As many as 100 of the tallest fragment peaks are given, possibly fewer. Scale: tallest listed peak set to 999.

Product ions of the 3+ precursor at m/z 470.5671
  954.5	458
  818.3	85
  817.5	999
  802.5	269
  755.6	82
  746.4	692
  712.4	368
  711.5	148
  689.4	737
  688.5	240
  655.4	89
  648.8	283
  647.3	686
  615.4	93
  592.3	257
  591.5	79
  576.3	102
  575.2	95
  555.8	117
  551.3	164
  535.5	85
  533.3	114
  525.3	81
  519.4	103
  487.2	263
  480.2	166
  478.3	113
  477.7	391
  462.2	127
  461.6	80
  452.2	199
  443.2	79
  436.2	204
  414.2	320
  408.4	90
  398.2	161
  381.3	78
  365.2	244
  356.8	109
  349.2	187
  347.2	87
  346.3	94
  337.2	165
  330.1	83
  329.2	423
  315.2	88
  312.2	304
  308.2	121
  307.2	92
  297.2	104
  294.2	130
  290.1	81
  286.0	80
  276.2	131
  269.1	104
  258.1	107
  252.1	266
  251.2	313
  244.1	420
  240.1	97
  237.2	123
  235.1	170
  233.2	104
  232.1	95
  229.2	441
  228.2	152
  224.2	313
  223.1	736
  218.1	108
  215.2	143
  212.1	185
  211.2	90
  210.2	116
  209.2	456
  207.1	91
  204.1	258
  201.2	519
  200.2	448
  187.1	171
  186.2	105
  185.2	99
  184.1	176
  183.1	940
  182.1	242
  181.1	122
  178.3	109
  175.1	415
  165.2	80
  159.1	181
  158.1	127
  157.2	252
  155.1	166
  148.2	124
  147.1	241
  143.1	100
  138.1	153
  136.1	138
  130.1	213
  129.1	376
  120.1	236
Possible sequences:
* LDAGVHAVC[Carbamidomethyl]GTPGR, 99%
Mods: carbamidomethylation on C9 | Elemental formula: C58H96N20O19S | Error: -6.1 ppm | Backbone bonds with an ion: 11 of 13 | Protein match: RNA helicase (AB1Y20_001007, A0AB34K721) | Organism: Prymnesium parvum | Order not shown by the fragments: G4-V5, G10-T11
What each peak is: 817.5 -> y8, 746.4 -> y7, 647.3 -> y6, 201.2 -> a2, 954.5 -> y9, 229.2 -> b2, 329.2 -> y3, 244.1 -> y5(2+), 175.1 -> y1, 477.7 -> y9(2+), 648.8 -> y13(2+), 487.2 -> y5, 215.2 -> y2-NH3, 462.2 -> b9(2+), 555.8 -> y11(2+), 297.2 -> b6(2+), 232.1 -> y2, 818.3 -> y8 M+1, 591.5 -> y12(2+)

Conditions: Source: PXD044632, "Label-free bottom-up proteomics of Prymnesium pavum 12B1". The sample comes from Prymnesium parvum. The sample: strain: 12B1; material: lyophilized cell pellet; extract: tryptic peptides (urea/SDS lysate). For digestion, trypsin was used. Acquisition details: instrument Orbitrap Fusion, fragmentation HCD. Fragment tolerance: 0.5 m/z.